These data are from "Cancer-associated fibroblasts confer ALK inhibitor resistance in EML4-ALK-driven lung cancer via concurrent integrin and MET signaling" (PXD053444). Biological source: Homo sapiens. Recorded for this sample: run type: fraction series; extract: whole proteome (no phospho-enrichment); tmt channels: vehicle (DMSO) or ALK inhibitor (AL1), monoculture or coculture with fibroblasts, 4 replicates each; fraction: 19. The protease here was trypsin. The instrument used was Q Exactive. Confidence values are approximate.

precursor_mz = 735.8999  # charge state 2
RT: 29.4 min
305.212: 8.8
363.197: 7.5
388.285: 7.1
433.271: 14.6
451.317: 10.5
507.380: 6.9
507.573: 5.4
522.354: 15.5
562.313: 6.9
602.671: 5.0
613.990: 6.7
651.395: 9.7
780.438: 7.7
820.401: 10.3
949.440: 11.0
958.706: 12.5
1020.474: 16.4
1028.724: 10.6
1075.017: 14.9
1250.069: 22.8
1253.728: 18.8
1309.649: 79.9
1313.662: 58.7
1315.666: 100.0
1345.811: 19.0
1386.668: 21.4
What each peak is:
y1 +K[TMTpro]: 451.317
y2 +A: 522.354
y3 +E: 651.395
y4 +E: 780.438
b1 +[TMTpro]-Q: 433.271
b2 +E: 562.313
b4 +EE: 820.401
b5 +E: 949.440
b6 +A: 1020.474
cleaved tag: 305.212
Interpretation: [TMTpro]-QEEEEAK[TMTpro]
Probability correct: 99%
Matched intensity: 22%; Bond coverage: 6 of 6; Protein: E3 ubiquitin-protein ligase HUWE1 (HUWE1, Q7Z6Z7); Position in protein: 1414-1420; Organism: Homo sapiens; Neutral mass: 1469.785 Da; Order not fixed by the main ion series: none